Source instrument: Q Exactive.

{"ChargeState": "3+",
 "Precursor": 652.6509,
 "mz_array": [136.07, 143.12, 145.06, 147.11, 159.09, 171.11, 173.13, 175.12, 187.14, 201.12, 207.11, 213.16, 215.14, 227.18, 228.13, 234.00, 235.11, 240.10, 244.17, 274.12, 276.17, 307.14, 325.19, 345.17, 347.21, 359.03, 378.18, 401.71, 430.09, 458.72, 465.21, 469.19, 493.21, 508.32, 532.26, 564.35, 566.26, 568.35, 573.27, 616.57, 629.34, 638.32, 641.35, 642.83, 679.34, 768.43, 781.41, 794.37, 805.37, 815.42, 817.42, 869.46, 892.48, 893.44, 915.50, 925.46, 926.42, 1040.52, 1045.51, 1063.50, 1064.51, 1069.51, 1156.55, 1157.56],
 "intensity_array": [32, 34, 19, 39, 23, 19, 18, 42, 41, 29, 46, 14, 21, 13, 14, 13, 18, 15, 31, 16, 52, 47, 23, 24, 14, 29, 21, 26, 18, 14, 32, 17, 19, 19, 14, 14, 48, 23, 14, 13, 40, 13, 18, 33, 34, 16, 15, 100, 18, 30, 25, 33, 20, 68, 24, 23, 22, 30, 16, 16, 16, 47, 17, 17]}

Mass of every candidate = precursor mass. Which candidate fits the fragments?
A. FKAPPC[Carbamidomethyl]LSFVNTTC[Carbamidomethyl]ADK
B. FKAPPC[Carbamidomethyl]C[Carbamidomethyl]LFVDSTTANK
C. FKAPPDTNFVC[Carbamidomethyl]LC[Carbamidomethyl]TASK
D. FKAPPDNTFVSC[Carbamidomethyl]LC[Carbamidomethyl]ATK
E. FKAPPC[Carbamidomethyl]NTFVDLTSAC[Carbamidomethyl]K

Candidate E. How many b and y ions does each candidate match? 5 for A, 4 for B, 6 for C, 4 for D and 15 for E.

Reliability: 99%
What each peak is: 147.11 = y1 | 276.17 = b2 | 307.14 = y2 | 347.21 = b3 | 378.18 = y3 | 458.72 = b8++ | 465.21 = y4 | 469.19 = int. PPC[Carbamidomethyl]N | 532.26 = b9++ | 566.26 = y5 | 573.27 = b10-NH3++ | 679.34 = y6 | 794.37 = y7 | 805.37 = y14++ | 893.44 = y8 | 1040.52 = y9 | 1063.50 = b9 | 1064.51 = b9 M+1